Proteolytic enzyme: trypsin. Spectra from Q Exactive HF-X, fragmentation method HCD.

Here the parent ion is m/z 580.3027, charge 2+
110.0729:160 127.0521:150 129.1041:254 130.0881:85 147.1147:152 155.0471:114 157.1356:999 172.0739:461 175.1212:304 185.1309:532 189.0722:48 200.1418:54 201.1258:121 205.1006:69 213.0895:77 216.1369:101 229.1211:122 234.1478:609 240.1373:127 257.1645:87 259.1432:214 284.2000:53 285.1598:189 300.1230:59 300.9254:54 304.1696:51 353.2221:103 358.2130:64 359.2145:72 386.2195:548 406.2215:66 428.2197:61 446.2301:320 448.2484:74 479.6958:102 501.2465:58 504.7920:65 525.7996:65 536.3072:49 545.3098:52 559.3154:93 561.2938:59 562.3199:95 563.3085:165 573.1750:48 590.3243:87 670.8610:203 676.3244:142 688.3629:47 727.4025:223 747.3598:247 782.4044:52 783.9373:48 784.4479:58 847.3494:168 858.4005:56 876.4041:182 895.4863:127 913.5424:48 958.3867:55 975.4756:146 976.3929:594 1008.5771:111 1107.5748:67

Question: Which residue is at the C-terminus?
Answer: K = lysine.

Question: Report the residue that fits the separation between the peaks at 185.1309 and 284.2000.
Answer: The two peaks differ by 99.0691; this matches valine (V), residue mass 99.0684.

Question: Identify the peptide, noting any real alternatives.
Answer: {"ALVEADGDLEK": "99%"}

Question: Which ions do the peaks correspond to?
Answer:
mz,ion
129.10,y_1-H2O
130.09,y_1-NH3
147.11,y_1
157.14,a_2
185.13,b_2
284.20,b_3
561.29,y_5
676.32,y_6
747.36,y_7
858.40,y_8-H2O
876.40,y_8
975.48,y_9